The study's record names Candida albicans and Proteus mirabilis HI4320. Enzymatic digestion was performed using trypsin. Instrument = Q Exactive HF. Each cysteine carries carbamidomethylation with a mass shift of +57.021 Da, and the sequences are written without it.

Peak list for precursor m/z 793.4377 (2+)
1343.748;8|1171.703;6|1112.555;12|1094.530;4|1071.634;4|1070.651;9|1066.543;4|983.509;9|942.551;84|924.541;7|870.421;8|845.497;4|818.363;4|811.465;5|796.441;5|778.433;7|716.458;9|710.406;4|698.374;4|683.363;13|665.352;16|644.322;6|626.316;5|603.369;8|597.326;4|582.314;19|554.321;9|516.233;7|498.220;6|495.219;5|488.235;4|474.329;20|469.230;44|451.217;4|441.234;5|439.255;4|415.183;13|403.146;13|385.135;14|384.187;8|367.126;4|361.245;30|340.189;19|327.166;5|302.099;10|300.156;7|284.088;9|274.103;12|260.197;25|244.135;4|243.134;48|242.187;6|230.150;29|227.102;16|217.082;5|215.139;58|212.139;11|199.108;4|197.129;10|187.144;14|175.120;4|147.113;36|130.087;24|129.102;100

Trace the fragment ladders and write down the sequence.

Since the precursor at m/z 793.4377 has charge 2+, its neutral mass is 1584.861 Da.

Starting from water plus a proton (19.018), the y series reads from the C-terminus:
y1 147.113: +128.095 = K
y2 260.197: +113.084 = L/I
y3 361.245: +101.048 = T
y4 474.329: +113.084 = L/I
y5 603.369: +129.040 = E
y6 716.458: +113.089 = L/I
y7 845.497: +129.039 = E
y8 942.551: +97.054 = P
y9 1070.651: +128.100 = K
y10 1171.703: +101.052 = T
y12 1343.748: +172.045 = a gap, perhaps D + G
Remainder from the last y ion to MH+: 242.12 = a gap, perhaps E + L/I, or K + N, or N + Q

b ladder from the N-terminus, baseline proton = 1.007:
b2 243.134: +242.127 = a gap, perhaps E + L/I, or K + N
b3 300.156: +57.022 = G
b4 415.183: +115.027 = D
b5 516.233: +101.050 = T
b6 644.322: +128.089 = K
b8 870.421: +226.099 = a gap, perhaps E + P
b9 983.509: +113.088 = L/I
b10 1112.555: +129.046 = E

What the steps support is [gap 242.127]GDTKPELELTLK; they leave the rest open. L = Leu or Ile.

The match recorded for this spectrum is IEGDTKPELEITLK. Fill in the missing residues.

242.127: IE, 242.127 by calculation
The peptide's calculated mass is 1584.861 Da.

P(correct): 99%
Labelled peaks: 129.102 (y1-H2O+), 130.087 (y1-NH3+), 147.113 (y1+), 199.108 (internal PE-CO), 212.139 (internal TK-H2O), 215.139 (a2+), 217.082 (internal DT), 227.102 (internal PE), 230.150 (internal TK), 242.187 (y2-H2O+), 243.134 (b2+), 260.197 (y2+), 274.103 (internal GDT), 284.088 (internal EGD-H2O), 300.156 (b3+), 302.099 (internal EGD), 340.189 (internal PEL), 361.245 (y3+), 403.146 (internal EGDT), 415.183 (b4+), 469.230 (internal PELE), 474.329 (y4+), 488.235 (a5+), 498.220 (b5-H2O+), 516.233 (b5+), 582.314 (internal PELEI), 603.369 (y5+), 626.316 (b6-H2O+), 644.322 (b6+), 683.363 (internal PELEIT), 716.458 (y6+), 845.497 (y7+), 870.421 (b8+), 924.541 (y8-H2O+), 942.551 (y8+), 983.509 (b9+), 1070.651 (y9+), 1094.530 (b10-H2O+), 1112.555 (b10+), 1171.703 (y10+), 1343.748 (y12+)